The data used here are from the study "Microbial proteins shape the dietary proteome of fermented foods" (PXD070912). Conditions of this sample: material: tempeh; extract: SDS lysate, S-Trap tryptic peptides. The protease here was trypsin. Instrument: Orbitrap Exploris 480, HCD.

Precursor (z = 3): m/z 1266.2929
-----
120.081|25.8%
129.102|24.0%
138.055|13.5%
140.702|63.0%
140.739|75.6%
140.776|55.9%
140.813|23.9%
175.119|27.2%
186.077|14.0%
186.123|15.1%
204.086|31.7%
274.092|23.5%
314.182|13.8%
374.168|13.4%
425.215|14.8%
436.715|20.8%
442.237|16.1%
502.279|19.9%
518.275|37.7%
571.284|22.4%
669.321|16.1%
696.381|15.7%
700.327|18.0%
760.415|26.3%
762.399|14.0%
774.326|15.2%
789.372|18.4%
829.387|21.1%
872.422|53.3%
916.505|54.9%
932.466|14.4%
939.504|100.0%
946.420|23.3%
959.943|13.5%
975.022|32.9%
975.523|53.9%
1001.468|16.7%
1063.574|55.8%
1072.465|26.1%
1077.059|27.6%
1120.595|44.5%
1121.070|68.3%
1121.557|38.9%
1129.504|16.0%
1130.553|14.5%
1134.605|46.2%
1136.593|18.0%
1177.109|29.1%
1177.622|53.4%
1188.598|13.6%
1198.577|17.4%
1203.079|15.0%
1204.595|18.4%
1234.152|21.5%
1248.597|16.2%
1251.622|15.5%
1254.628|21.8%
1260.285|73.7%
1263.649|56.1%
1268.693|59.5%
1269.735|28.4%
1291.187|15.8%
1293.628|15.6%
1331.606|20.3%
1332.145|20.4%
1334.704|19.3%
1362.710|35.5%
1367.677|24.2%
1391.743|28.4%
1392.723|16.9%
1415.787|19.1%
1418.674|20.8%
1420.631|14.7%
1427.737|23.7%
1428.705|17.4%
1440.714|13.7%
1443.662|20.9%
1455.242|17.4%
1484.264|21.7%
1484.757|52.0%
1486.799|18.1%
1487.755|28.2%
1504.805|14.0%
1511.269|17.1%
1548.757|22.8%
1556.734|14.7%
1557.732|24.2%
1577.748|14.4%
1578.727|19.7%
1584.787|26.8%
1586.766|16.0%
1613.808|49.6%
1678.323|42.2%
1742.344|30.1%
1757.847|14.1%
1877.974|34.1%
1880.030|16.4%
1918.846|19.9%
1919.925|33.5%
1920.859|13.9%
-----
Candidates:
#1 GKQQEEENEGSNILSGFAPEFLKEAFGVNMQIVR selected as M+1 (confidence 25%)
#2 GKQQEEENEGSN(deam)ILSGFAPEFLKEAFGVNMQIVR (confidence 5%)
Peak assignments, assuming the first: 175.12 (y1) | 760.42 (y6) | 916.51 (y8) | 1063.57 (y9) | 1134.61 (y10) | 1263.65 (y11) | 1391.74 (y12) | 696.38 (y12(2+)) | 1504.81 (y13) | 1877.97 (y16) | 939.50 (y16(2+)) | 975.02 (y17(2+)) | 1077.06 (y19(2+)) | 1120.60 (y20(2+)) | 1177.11 (y21(2+)) | 1362.71 (y25(2+)) | 1484.26 (y27(2+)) | 1548.76 (y28(2+)) | 186.12 (b2) | 314.18 (b3) | 442.24 (b4) | 571.28 (b5) | 700.33 (b6) | 1072.47 (b9) | 1443.66 (b13) | 1556.73 (b14) | 1918.85 (b18) | 959.94 (b18(2+)) | 1203.08 (b22(2+)) | 1440.71 (b26(2+)) | 1486.80 (y13-H2O) | 425.22 (b4-NH3) | 1260.29 (parent-NH3(3+)) | 120.08 (imm. F) | 975.52 (y17(2+) iso1) | 1484.76 (y27(2+) iso1) | 1557.73 (b14 iso1)